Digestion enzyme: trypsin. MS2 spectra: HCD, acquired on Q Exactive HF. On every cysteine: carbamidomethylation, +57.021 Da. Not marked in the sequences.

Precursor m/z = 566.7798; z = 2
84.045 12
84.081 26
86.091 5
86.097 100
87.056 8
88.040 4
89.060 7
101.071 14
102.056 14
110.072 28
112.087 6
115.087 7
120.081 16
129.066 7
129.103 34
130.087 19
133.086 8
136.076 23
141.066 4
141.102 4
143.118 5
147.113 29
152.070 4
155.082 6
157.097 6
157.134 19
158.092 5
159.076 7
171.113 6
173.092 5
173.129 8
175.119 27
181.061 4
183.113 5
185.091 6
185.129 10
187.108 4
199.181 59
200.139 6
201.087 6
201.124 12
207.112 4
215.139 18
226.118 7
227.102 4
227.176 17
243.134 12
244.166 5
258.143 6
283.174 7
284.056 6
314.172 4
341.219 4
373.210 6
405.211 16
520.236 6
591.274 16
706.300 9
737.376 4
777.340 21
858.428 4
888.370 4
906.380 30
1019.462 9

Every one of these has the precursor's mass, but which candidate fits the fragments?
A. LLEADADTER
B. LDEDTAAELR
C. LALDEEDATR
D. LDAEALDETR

A, sequence LLEADADTER. Matched b and y ions stand at 9 for A, 2 for B, 4 for C and 4 for D.

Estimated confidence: very high, 99%
Matched peaks:
y1 +R	175.119
y3 +TE	405.211
y4 +D	520.236
y5 +A	591.274
y6 +D	706.300
y7 +A	777.340
y8 +E	906.380
y9 +L	1019.462
b2 +LL	227.176
y1-NH3	158.092
y8-H2O	888.370
a2	199.181
internal-LEA	314.172
imm. E-H2O	84.045
imm. L/I	86.097
imm. D	88.040
imm. E	102.056
imm. R-NH3	112.087